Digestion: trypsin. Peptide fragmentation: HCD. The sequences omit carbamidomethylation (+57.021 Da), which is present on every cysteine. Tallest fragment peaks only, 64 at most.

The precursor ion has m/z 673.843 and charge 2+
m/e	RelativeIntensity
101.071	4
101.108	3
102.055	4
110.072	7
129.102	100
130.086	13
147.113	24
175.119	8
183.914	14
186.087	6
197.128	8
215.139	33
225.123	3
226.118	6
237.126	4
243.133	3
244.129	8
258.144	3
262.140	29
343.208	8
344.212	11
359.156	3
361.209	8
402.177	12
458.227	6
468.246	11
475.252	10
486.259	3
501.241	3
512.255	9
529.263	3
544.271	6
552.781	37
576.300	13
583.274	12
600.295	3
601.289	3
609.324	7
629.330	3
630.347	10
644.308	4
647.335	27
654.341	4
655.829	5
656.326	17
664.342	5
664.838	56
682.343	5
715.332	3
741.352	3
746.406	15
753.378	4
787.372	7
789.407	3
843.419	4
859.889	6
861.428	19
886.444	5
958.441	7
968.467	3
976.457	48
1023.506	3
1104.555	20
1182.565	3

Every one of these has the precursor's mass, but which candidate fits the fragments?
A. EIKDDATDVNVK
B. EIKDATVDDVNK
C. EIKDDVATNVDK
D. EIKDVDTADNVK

C - EIKDDVATNVDK.

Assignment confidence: 0.99
Annotated peaks: 129.102 y1-H2O; 664.838 p-H2O++; 976.457 y9; 552.781 y10++; 215.139 a2; 262.140 y2; 647.335 y6; 147.113 y1; 1104.555 y10; 861.428 y8; 746.406 y7; 576.300 y5; 130.086 y1-NH3; 583.274 b5-H2O; 468.246 b4-H2O; 475.252 y4; 244.129 y2-H2O; 361.209 y3; 609.324 y11++; 958.441 y9-H2O; 458.227 y4-NH3; 544.271 y10-NH3++; 682.343 b6-H2O; 843.419 y8-H2O; 753.378 b7-H2O; 102.055 a1; 1182.565 b11-H2O; 968.467 b9-H2O; 243.133 b2; 629.330 y6-H2O; 101.108 K immonium; 359.156 internal KDD; 601.289 b5; 225.123 b2-H2O; 486.259 b4